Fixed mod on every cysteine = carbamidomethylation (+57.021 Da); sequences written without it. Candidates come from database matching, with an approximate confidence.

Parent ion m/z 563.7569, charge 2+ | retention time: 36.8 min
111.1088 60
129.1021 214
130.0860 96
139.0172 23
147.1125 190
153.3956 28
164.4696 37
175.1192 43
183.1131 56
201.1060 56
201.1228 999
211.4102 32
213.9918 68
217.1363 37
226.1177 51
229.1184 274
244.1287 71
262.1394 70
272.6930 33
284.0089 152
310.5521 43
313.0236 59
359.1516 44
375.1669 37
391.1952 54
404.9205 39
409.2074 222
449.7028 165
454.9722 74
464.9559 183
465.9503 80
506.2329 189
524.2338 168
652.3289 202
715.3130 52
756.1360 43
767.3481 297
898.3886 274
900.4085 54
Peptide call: DLMDKDFDK
Conf.: 99%
Calculated monoisotopic mass: 1125.5012 Da | Mass error: -1.8 ppm | Intensity explained: 68% | Cleavages seen: 7 of 8 | Taxon: Homo sapiens | Precursor neutral mass: 1125.499 Da | Order not fixed by the main ion series: D1-L2
Assigned peaks:
* 147.1125 = y1
* 262.1394 = y2
* 409.2074 = y3
* 524.2338 = y4
* 652.3289 = y5
* 767.3481 = y6
* 898.3886 = y7
* 449.7028 = y7++
* 229.1184 = b2
* 129.1021 = y1-H2O
* 130.0860 = y1-NH3
* 244.1287 = y2-H2O
* 391.1952 = y3-H2O
* 201.1228 = a2
* 375.1669 = MDK internal

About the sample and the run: The sample was obtained from Homo sapiens. Cleavage enzyme: trypsin. Acquired with HCD fragmentation.